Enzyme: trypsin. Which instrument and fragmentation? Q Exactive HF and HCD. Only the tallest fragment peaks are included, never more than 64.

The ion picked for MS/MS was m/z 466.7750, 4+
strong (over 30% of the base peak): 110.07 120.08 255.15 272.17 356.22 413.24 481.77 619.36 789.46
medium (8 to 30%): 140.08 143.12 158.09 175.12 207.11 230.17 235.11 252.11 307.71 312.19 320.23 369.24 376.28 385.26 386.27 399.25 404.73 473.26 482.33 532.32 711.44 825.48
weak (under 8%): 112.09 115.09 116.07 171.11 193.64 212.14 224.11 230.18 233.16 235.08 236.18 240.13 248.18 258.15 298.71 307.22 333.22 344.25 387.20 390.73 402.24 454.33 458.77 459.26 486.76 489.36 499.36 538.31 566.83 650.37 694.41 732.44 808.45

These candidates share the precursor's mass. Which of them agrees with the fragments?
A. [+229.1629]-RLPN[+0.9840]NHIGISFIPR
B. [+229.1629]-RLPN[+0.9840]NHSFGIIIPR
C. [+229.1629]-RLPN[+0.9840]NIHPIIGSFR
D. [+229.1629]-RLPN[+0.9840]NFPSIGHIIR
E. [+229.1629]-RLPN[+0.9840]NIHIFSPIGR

A: [+229.1629]-RLPN[+0.9840]NHIGISFIPR. Matched b and y fragment ions: 18 for A, 12 for B, 11 for C, 9 for D and 11 for E.

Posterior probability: 98%
Assignments: 110.07 [H immonium]; 112.09 [R-NH3 immonium]; 120.08 [F immonium]; 143.12 [internal IG-CO]; 158.09 [y1-NH3+]; 171.11 [internal IG]; 175.12 [y1+]; 193.64 [b1++]; 207.11 [internal SF-CO]; 224.11 [internal NH-CO]; 230.17 [cleaved tag]; 235.11 [internal SF]; 240.13 [internal GIS-H2O]; 252.11 [internal NH]; 255.15 [y2-NH3+]; 258.15 [internal GIS]; 272.17 [y2+]; 298.71 [b3++]; 356.22 [b4++]; 385.26 [y3+]; 386.27 [b1+]; 404.73 [b5-NH3++]; 413.24 [b5++]; 473.26 [b6-NH3++]; 481.77 [b6++]; 482.33 [b2-NH3+]; 499.36 [b2+]; 532.32 [y4+]; 538.31 [b7++]; 566.83 [b8++]; 619.36 [y5+]; 694.41 [b4-NH3+]; 711.44 [b4+]; 732.44 [y6+]; 789.46 [y7+]; 808.45 [b5-NH3+]; 825.48 [b5+]